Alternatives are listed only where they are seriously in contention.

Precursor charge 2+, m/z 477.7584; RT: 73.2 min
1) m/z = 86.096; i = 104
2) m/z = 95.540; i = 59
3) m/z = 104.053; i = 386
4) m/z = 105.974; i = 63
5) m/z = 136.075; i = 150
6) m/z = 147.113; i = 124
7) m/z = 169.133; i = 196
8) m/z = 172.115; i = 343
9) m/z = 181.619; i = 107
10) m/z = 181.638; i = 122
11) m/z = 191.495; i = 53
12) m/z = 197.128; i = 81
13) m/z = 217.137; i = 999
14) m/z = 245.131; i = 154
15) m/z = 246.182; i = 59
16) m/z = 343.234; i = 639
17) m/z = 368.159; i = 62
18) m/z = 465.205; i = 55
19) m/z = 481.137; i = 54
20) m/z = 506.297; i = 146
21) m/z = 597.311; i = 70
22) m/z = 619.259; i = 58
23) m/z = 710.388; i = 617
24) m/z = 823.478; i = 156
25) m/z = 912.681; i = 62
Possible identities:
1. MLGFYPVK (0.99)
Modifications: none | Explained intensity: 79% | Bond coverage: 6 of 7 | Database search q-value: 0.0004 | Neutral mass: 953.502 Da | Cleavage: one end was not made by the enzyme | Residues whose order the peaks leave open: G3-F4
Matched peaks: 86.096 L/I immonium, 104.053 M immonium, 136.075 Y immonium, 147.113 y1, 169.133 internal PV-CO, 197.128 internal PV, 217.137 a2, 245.131 b2, 246.182 y2, 343.234 y3, 368.159 internal GFY, 506.297 y4, 710.388 y6, 823.478 y7

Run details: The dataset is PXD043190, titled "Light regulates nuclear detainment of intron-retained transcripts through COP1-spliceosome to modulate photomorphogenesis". The sample was sourced from Arabidopsis thaliana. Recorded for this sample: genotype: DCS2 overexpression (YFP tag); treatment: immunoprecipitation bait DCS2 (YFP tag). Proteolysis was carried out with trypsin. Instrument: Orbitrap Fusion (fragmentation by HCD).